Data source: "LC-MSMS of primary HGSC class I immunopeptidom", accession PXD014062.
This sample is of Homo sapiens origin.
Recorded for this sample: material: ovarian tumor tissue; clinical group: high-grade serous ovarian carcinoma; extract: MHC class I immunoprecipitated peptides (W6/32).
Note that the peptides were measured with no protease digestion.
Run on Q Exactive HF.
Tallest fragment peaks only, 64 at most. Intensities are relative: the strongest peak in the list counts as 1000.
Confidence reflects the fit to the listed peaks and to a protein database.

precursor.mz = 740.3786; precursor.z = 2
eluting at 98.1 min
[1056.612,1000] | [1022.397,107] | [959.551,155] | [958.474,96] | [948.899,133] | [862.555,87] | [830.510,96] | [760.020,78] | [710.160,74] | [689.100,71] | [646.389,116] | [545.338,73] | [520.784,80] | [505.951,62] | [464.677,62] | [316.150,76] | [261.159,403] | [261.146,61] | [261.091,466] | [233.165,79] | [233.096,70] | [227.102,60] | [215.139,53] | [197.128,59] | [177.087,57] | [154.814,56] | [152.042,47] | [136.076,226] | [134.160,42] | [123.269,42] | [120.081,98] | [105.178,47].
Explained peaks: 177.087 y2 +TG | 545.338 y5 +RLV | 646.389 y6 +T | 830.510 y8 +AI | 959.551 y9 +E | 1056.612 y10 +P | 261.091 b2 +ME | 233.096 a2 | 197.128 IT-H2O internal | 215.139 IT internal | 227.102 PE internal | 136.076 Y immonium
Proposed peptides: {"MEYPEAITRLVTG": 0.99}
Calculated mass: 1478.7439 Da
Intensity explained: 57%
Bonds covered: 7 of 12
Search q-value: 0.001
From protein: Transcription factor p65 (RELA, Q04206)
Position in protein: 494-506
Organism: Homo sapiens
Precursor neutral mass: 1478.743 Da
Order not shown by the fragments: M1-E2, A6-I7, R9-V11, T12-G13